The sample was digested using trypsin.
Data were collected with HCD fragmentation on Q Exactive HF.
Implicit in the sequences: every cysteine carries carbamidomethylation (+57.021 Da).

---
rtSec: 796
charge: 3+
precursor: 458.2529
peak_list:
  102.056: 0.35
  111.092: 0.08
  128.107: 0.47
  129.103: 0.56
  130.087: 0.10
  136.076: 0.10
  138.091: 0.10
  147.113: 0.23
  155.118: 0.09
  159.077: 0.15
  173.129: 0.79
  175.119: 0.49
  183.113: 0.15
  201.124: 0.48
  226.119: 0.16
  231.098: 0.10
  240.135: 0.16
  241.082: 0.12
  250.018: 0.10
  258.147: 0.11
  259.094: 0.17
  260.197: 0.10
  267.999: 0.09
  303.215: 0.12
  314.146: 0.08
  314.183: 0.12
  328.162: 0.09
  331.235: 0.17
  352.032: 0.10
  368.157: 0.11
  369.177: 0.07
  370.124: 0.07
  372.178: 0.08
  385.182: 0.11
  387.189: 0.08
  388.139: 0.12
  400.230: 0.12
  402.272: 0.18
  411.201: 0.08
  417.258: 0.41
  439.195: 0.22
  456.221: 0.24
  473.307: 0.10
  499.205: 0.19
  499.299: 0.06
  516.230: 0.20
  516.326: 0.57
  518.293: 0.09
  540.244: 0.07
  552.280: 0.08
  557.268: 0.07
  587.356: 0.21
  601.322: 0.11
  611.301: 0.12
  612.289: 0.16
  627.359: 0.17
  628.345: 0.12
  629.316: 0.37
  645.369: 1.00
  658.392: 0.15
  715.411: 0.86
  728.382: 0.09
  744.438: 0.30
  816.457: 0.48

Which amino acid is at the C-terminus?
The residue is arginine (R).

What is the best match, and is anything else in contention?
KEEELVEVNKR
Reliability: 99%
Close rivals: none found

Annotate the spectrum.
imm. E 102.06, y1 175.12, b2-H2O 240.14, b2 258.15, y2 303.22, y5-H2O^2 314.18, b3-H2O 369.18, internal EEE-H2O 370.12, internal EEL 372.18, b3 387.19, internal EEE 388.14, y3-NH3 400.23, y3 417.26, b4-NH3 499.21, y4-NH3 499.30, b4 516.23, y4 516.33, a5 601.32, b5-H2O 611.30, b5-NH3 612.29, y5-H2O 627.36, y5-NH3 628.35, b5 629.32, y5 645.37, b6 728.38, y6 744.44

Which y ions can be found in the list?
y1, y2, y3, y4, y5 and y6.

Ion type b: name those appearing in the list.
b2, b3, b4, b5 and b6.

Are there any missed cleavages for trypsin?
Uncut after K1 and K10; total 2.